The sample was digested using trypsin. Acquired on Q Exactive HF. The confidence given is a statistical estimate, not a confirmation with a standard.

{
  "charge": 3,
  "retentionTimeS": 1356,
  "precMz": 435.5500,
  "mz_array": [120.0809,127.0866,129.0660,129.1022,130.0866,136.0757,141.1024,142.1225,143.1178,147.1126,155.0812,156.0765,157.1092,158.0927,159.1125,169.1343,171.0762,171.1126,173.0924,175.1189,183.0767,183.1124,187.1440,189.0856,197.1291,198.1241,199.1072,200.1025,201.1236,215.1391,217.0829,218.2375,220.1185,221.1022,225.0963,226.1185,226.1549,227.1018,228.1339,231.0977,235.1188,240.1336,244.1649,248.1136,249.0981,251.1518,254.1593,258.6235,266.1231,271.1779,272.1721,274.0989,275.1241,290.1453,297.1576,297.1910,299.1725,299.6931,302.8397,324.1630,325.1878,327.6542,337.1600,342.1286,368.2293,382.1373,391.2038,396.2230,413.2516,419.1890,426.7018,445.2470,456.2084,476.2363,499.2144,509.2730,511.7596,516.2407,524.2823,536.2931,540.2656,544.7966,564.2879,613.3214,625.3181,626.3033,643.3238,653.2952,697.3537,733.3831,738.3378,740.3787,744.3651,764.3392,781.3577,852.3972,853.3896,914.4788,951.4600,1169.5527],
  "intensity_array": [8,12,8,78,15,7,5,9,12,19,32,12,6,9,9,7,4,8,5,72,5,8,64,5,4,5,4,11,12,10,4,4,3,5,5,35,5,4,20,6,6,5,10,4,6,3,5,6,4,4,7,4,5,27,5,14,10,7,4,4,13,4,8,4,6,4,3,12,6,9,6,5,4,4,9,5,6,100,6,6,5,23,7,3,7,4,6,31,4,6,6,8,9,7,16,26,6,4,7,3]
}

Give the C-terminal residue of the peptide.
Arginine, symbol R.

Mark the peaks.
175.1189 is y1 +R, 290.1453 is y2 +D, 419.1890 is y3 +E, 516.2407 is y4 +P, 258.6235 is y4^2+, 653.2952 is y5 +H, 781.3577 is y6 +Q, 852.3972 is y7 +A, 426.7018 is y7^2+, 951.4600 is y8 +V, 476.2363 is y8^2+, 511.7596 is y9^2+ +A, 540.2656 is y10^2+ +G, 129.0660 is b2 +GA, 226.1185 is b3 +P, 524.2823 is b7, 157.1092 is y1-H2O, 158.0927 is y1-NH3, 499.2144 is y4-NH3, 764.3392 is y6-NH3, 198.1241 is a3, 228.1339 is GAV internal, 297.1576 is APGA internal, 299.1725 is VAQ internal, 325.1878 is PGAV internal, 337.1600 is AQH internal, 342.1286 is PED internal, 396.2230 is PGAVA internal

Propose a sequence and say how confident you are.
GAPGAVAQHPEDR (confidence 99%)

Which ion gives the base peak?
m/z 516.2407: y4, the last 4 residues (PEDR), charge 1+.

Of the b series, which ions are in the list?
b2, b3 and b7.